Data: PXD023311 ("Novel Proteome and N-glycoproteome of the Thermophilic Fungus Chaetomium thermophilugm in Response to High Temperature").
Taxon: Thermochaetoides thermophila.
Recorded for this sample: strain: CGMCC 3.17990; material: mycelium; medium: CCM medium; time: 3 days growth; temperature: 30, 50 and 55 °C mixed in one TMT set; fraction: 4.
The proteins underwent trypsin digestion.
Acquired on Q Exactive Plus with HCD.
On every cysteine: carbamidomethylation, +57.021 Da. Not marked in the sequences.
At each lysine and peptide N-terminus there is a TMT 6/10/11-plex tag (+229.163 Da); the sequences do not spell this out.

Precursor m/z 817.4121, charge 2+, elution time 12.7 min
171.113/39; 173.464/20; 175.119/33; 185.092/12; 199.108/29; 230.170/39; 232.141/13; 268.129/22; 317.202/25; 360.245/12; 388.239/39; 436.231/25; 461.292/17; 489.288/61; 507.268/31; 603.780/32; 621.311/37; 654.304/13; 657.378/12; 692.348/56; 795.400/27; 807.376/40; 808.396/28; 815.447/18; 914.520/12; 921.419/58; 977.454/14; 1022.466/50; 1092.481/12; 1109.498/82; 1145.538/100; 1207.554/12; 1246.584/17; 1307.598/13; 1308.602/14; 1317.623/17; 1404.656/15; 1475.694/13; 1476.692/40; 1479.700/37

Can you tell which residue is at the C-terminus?
Arginine, R.

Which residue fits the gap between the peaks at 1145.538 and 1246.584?
The gap comes to 101.046. The residue that fits is threonine (T), residue mass 101.048.

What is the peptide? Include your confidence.
SATPAGTVQCQER [confident]

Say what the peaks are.
175.12 (y1), 230.17 (intact tag), 317.20 (b1), 360.25 (a2), 388.24 (b2), 461.29 (a3), 489.29 (b3), 657.38 (b5), 815.45 (b7), 914.52 (b8), 977.45 (y8), 1145.54 (y10), 1246.58 (y11), 1317.62 (y12)

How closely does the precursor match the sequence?
theoretical_mz=817.4119; error=+0.2 ppm.

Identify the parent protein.
mRNA export factor GLE2 (GLE2, G0SEA3, Chaetomium thermophilum), residues 152 to 164.

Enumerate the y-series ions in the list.
y1, y8, y10, y11 and y12.